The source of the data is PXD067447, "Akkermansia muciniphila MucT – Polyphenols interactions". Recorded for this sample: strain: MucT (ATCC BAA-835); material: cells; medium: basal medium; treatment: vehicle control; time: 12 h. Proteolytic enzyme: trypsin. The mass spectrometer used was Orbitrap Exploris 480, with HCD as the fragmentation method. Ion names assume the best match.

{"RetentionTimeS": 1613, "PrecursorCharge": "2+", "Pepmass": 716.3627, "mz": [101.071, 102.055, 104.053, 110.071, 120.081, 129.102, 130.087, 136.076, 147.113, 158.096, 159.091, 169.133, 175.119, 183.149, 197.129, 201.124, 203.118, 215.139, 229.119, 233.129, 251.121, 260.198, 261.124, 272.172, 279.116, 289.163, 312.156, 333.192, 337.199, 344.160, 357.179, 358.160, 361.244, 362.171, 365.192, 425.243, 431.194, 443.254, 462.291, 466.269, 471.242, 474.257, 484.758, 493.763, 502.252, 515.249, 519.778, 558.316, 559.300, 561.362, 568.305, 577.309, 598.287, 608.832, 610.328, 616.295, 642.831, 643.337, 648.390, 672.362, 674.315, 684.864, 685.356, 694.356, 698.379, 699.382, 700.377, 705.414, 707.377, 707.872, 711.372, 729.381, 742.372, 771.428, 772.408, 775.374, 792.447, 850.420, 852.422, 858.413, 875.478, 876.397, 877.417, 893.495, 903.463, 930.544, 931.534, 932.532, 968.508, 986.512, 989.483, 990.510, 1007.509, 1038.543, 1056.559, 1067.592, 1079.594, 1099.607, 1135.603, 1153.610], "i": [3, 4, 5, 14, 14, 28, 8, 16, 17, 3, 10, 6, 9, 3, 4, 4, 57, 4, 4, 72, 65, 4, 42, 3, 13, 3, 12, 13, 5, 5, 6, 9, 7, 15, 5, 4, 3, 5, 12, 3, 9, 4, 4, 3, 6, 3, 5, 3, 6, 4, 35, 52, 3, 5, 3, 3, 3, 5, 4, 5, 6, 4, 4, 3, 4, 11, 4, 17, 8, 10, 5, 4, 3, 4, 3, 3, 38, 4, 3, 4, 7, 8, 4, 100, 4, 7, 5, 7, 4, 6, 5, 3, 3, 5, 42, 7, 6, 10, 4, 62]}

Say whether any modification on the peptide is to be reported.
No modifications to list.

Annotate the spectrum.
147.113 -> y_1+ +K; 260.198 -> y_2+ +I; 361.244 -> y_3+ +T; 462.291 -> y_4+ +T; 561.362 -> y_5+ +V; 648.390 -> y_6+ +S; 705.414 -> y_7+ +G; 792.447 -> y_8+ +S; 893.495 -> y_9+ +T; 1056.559 -> y_10+ +Y; 1153.610 -> y_11+ +P; 577.309 -> y_11++; 642.831 -> y_12++ +M; 279.116 -> b_2+ +FM; 129.102 -> y_1-H2O+; 130.087 -> y_1-NH3+; 875.478 -> y_9-H2O+; 1038.543 -> y_10-H2O+; 519.778 -> y_10-H2O++; 1135.603 -> y_11-H2O+; 568.305 -> y_11-H2O++; 358.160 -> b_3-H2O+; 251.121 -> a_2+; 197.129 -> int(TI-H2O); 201.124 -> int(VT); 215.139 -> int(TI); 233.129 -> int(PY-CO); 261.124 -> int(PY); 344.160 -> int(PYT-H2O); 362.171 -> int(PYT); 104.053 -> imm(M); 120.081 -> imm(F); 136.076 -> imm(Y)

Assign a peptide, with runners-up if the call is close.
#1 FMPYTSGSVTTIK - confident, 99%

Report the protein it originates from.
Glucan endo-1,3-beta-D-glucosidase (Amuc_0724, B2UQ26), residues 93 to 105.

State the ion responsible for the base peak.
The peak at m/z 893.495 is the ion y_9+, which here means the last 9 residues (TSGSVTTIK), charge 1+.